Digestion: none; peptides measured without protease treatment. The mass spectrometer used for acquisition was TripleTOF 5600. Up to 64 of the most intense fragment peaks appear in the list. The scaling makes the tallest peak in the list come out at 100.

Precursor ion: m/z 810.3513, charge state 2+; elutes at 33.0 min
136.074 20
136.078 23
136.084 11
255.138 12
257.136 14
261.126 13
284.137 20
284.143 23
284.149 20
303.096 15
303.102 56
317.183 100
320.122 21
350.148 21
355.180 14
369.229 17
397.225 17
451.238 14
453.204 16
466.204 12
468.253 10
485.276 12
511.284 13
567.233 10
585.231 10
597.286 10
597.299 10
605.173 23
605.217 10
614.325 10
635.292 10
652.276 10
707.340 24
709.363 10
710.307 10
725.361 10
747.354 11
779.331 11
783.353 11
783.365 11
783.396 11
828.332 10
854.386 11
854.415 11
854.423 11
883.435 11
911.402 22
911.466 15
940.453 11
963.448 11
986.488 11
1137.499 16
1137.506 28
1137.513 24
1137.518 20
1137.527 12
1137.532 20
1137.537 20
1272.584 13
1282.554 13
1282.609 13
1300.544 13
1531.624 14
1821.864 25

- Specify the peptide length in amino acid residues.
  It has 13 residues.

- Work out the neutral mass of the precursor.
  A neutral mass of 1618.688 Da follows from (m/z − 1.00728) × 2.

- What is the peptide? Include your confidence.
  APWIEQEGPEYWD 99%

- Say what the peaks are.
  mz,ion
136.074,imm Y
320.122,y2+
355.180,b3+
468.253,b4+
597.299,b5+
707.340,b6-H2O+
725.361,b6+
854.415,b7+
1137.518,b10+
1282.554,b11-H2O+
1531.624,y12-NH3+

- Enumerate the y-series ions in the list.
  y2.